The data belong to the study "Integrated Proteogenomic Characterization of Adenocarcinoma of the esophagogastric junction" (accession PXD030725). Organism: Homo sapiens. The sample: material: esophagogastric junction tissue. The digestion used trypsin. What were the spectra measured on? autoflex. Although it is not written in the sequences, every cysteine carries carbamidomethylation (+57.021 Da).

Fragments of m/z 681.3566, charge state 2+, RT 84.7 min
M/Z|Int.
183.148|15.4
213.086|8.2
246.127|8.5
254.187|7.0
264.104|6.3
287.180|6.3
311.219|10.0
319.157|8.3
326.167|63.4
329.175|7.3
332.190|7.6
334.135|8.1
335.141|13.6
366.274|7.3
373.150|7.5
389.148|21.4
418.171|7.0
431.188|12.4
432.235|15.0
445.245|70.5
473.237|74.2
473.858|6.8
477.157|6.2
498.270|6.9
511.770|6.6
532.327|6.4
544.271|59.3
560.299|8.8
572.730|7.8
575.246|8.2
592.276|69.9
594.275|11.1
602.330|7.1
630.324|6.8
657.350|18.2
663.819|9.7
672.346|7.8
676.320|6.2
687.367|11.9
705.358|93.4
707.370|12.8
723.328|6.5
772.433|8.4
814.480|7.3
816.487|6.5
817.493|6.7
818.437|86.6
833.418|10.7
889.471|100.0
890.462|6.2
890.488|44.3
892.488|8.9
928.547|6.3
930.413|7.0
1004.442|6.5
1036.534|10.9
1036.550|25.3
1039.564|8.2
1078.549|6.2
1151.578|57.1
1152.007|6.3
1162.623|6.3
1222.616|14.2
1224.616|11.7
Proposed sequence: [+26.0157]-LADFALLCLDGK
Match probability: 90%
Error: -5.4 ppm; Protein's organism: Homo sapiens; Measured neutral mass: 1360.699 Da
Interpreted peaks:
183.148: a2
319.157: y3
326.167: b3
334.135: int. ADF
389.148: int. CLD
445.245: y8^2+
473.237: b4
544.271: b5
575.246: y5-NH3
592.276: y5
657.350: b6
672.346: prec-H2O^2+
705.358: y6
818.437: y7
889.471: y8
1036.550: y9
1151.578: y10
1222.616: y11